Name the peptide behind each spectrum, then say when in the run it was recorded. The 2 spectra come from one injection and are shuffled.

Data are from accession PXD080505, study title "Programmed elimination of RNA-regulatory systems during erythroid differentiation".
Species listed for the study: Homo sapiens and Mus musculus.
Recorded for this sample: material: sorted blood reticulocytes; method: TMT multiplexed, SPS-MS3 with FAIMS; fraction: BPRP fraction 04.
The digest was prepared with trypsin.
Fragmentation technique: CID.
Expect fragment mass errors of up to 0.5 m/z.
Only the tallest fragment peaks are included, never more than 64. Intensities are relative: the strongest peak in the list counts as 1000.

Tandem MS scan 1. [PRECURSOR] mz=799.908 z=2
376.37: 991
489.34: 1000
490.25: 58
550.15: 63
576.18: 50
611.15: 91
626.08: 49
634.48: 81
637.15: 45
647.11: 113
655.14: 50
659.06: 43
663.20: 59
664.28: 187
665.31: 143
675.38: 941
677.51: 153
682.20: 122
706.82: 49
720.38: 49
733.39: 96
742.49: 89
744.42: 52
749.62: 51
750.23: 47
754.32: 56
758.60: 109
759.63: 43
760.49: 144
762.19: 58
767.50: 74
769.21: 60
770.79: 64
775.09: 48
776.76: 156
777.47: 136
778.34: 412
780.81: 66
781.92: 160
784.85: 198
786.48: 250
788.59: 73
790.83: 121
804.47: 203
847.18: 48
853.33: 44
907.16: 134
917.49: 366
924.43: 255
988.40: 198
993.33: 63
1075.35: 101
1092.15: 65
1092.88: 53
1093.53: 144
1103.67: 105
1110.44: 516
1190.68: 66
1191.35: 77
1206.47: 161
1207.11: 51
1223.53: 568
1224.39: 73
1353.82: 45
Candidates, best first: {"MNYSDAIEWLK(+229.16)": "very high, 99%"}
Interpreted peaks:
y1+: 376.37
y2+: 489.34
y3+: 675.38
y4+: 804.47
y5+: 917.49
y7+: 1103.67
y8+: 1190.68
y9+: 1353.82
y9++: 677.51
b5+: 611.15
b6+: 682.20
b8+: 924.43
b9+: 1110.44
b10+: 1223.53
y4-H2O+: 786.48
b6-H2O+: 664.28
b7-NH3+: 778.34
b10-NH3+: 1206.47
p-H2O++: 790.83
y2+ isotope: 490.25
b10+ isotope: 1224.39
tR = 75.4 min

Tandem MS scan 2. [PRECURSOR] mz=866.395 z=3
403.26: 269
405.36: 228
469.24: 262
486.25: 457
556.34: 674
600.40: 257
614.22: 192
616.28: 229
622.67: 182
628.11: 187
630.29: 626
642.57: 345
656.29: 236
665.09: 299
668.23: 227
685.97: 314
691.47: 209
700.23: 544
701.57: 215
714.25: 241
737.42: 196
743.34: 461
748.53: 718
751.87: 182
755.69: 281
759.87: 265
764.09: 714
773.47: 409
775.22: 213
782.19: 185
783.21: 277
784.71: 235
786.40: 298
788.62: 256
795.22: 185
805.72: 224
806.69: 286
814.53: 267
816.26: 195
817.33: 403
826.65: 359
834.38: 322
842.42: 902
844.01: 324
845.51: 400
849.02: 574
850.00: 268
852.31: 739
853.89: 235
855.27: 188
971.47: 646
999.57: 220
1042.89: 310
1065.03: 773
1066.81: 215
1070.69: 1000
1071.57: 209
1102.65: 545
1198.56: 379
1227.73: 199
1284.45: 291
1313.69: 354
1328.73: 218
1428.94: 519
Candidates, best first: {"(+229.16)-ALAEEVEVQDGPNDDGEMFM(+15.99)R": "high, 95%"}
Interpreted peaks:
y3+: 469.24
y6+: 786.40
y11+: 1284.45
y11++: 642.57
y12++: 700.23
y13++: 764.09
b5+: 743.34
b6+: 842.42
b7+: 971.47
b9+: 1198.56
b10+: 1313.69
b11++: 685.97
b14++: 849.02
b17++: 999.57
b18++: 1065.03
y10++ or b4+: 614.22
tR = 53.7 min